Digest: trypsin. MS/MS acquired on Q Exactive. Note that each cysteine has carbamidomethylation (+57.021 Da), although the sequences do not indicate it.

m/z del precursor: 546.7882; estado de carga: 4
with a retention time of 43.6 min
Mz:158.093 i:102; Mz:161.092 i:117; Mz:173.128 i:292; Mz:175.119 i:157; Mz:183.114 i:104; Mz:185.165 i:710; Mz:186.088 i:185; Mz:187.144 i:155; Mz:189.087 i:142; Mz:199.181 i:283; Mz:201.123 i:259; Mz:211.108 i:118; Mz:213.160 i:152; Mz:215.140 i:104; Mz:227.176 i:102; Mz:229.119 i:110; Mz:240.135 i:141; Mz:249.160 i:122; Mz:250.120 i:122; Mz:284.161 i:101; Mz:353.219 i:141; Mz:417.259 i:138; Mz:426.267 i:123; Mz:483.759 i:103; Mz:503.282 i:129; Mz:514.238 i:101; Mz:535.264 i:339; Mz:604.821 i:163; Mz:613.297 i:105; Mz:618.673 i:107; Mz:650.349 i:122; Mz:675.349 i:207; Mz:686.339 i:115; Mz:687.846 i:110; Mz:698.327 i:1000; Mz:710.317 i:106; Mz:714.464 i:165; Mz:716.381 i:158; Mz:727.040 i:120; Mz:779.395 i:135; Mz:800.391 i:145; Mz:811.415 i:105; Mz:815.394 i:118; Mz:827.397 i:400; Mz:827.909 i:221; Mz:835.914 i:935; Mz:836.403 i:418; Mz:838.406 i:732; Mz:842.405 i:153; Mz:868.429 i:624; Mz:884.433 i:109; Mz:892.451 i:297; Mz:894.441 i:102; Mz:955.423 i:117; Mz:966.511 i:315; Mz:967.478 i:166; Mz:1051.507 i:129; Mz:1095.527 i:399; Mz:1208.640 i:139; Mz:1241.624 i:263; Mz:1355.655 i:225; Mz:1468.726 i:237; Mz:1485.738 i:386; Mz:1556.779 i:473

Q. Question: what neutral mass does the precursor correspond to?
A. Using (m/z − 1.00728) × 4, the mass is 2183.124 Da.

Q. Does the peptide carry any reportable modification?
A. No, none.

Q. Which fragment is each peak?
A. int NA-CO (158.093), int ST-CO (161.092), a2 (185.165), int NA (186.088), int TI-CO (187.144), int ST (189.087), b2 (213.160), int TI (215.140), y3 (417.259), y7++ (483.759), y9++ (604.821), y5 (675.349), y10++ (686.339), b14-NH3++ (811.415), y13-NH3++ (827.397), y13++ (835.914), y6 (838.406), b15++ (884.433), y14++ (892.451), y7 (966.511), y8 (1095.527), y9 (1208.640), y11-NH3 (1468.726), y11 (1485.738), y12 (1556.779)

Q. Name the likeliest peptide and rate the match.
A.
  LVSTINANYIEKYEENRK 0.99

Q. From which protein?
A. Large ribosomal subunit protein eL8A (RPL82, A0A1D8PF11), residues 214 to 231.